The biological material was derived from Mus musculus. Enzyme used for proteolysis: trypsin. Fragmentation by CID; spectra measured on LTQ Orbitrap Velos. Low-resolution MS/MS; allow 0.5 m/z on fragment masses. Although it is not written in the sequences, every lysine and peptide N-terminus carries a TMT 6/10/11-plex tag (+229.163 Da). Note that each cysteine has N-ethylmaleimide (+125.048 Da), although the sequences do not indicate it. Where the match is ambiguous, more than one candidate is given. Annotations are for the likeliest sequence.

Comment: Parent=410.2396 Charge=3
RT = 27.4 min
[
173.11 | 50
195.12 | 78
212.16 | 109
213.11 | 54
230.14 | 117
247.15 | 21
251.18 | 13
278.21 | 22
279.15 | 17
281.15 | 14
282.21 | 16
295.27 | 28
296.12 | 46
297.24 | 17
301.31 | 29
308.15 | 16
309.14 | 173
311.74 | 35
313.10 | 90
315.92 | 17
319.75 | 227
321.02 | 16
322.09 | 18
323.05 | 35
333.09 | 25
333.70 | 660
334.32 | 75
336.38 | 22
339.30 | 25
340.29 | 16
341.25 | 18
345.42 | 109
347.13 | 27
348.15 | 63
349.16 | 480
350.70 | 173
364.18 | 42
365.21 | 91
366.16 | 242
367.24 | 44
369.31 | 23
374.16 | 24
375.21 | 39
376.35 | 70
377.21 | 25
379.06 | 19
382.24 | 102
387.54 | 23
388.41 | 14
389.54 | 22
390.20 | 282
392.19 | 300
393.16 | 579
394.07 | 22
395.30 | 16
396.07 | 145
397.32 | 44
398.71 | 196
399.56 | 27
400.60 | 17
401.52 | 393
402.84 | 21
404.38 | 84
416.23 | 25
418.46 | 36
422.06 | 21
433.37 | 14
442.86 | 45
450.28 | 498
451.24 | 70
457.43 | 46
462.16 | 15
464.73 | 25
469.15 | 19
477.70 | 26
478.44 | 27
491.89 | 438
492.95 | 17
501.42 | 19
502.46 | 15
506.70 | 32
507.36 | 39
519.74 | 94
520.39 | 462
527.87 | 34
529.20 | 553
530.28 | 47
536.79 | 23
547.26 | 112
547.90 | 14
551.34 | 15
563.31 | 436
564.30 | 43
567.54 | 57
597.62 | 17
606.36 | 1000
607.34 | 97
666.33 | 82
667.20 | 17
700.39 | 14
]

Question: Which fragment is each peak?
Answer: 393.16 y3 | 450.28 y4 | 563.31 y5 | 350.70 y6(2+) | 416.23 b2 | 529.20 b3 | 666.33 b4 | 333.70 b4(2+) | 390.20 b5(2+) | 375.21 y3-18 | 404.38 p-18(3+) | 394.07 y3+i | 451.24 y4+i | 530.28 b3+i | 564.30 y5+i | 667.20 b4+i

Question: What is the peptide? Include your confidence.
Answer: DALHLGFAR 0.99

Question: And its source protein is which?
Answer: mRNA decay activator protein ZFP36L2 (Zfp36l2, P23949), residues 244 to 252.